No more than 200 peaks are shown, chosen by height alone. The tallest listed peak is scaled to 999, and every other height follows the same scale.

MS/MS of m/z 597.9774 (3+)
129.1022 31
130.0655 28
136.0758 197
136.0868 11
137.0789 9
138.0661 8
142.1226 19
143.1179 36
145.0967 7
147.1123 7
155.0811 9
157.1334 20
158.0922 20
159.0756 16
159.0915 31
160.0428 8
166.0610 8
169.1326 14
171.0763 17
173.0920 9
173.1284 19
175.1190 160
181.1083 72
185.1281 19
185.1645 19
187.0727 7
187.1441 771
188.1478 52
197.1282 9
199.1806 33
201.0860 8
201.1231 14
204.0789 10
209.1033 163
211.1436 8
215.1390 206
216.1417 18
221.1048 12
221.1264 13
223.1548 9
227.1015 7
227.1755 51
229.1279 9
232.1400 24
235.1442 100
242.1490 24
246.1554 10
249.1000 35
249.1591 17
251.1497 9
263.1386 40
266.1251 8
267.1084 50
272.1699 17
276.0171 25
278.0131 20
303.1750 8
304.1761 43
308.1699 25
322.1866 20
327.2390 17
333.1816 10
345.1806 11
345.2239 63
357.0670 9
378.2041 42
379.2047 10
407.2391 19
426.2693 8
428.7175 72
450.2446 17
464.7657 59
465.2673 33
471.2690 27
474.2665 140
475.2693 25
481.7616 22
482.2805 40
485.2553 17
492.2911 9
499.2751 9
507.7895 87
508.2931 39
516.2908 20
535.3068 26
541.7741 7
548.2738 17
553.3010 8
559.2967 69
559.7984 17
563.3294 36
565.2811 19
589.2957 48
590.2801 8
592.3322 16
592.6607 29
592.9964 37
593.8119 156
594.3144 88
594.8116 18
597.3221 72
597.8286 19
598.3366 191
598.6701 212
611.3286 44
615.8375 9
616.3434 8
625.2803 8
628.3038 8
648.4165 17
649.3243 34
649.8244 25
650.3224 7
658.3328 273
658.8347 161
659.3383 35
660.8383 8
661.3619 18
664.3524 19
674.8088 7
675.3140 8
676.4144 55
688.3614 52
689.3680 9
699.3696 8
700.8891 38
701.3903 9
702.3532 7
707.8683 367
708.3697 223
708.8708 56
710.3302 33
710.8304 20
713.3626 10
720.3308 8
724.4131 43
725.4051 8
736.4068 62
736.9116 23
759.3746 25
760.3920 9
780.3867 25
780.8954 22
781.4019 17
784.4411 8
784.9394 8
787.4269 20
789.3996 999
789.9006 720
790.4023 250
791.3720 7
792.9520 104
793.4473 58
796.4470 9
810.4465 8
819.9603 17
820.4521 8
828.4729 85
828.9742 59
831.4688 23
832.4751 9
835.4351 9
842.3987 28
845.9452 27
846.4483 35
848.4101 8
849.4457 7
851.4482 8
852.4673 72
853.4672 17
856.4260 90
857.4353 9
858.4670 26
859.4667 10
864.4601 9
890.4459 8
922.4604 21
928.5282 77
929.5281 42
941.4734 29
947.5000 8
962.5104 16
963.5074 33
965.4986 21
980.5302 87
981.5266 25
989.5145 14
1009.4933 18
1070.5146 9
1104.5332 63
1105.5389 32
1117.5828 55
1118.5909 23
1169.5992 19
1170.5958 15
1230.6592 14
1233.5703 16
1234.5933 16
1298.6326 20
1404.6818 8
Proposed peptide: TLYVEGDRAVVDEVAR
ID confidence: high, 99%
Mods: none; Precursor error: -3.3 ppm; Matched intensity: 59%; From protein: Aldo/keto oxidoreductase, NAD(P)-dependent, related to aryl-alcohol dehydrogenases (FRAAL3972, Q0RIQ3); Position in protein: 240-255; Taxon: Frankia alni; Stretches of unproven order: G6-D7
Peak identities:
136.0758 immonium Y
137.0789 immonium Y isotope
158.0922 y1-NH3
159.0756 internal EG-CO
175.1190 y1
187.0727 internal EG
187.1441 a2
188.1478 a2 isotope
197.1282 b2-H2O
215.1390 b2
216.1417 b2 isotope
229.1279 y2-NH3
235.1442 internal YV-CO
246.1554 y2
263.1386 internal YV
345.2239 y3
378.2041 b3
379.2047 b3 isotope
474.2665 y4
475.2693 y4 isotope
499.2751 y9-NH3^2+
507.7895 y9^2+
508.2931 y9^2+ isotope
589.2957 y5
593.8119 y11^2+
594.3144 y11^2+ isotope
594.8116 y11^2+ 2nd isotope
649.3243 y12-H2O^2+
649.8244 y12-H2O^2+ isotope
650.3224 y12-H2O^2+ 2nd isotope
658.3328 y12^2+
658.8347 y12^2+ isotope
659.3383 y12^2+ 2nd isotope
688.3614 y6
689.3680 y6 isotope
707.8683 y13^2+
708.3697 y13^2+ isotope
708.8708 y13^2+ 2nd isotope
780.3867 y14-H2O^2+
780.8954 y14-H2O^2+ isotope
781.4019 y14-H2O^2+ 2nd isotope
787.4269 y7
789.3996 y14^2+
789.9006 y14^2+ isotope
790.4023 y14^2+ 2nd isotope
845.9452 y15^2+
846.4483 y15^2+ isotope
858.4670 y8
859.4667 y8 isotope
1169.5992 y11-NH3
1170.5958 y11-NH3 isotope
1298.6326 y12-NH3
Likely co-fragmented peptide: HALAGLLHQQLEHLGR (3+, m/z 598.34): b2 209.1033, y2 232.1400, b3 322.1866, b5 450.2446, y4 482.2805, b6 563.3294, y5 611.3286, b7 676.4144, y6 724.4131, y7 852.4673, y8 980.5302, y9 1117.5828

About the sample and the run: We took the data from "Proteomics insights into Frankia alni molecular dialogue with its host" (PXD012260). Sample: Frankia alni ACN14a. The sample: strain: ACN14a. Enzyme used for proteolysis: trypsin. Instrument = Q Exactive.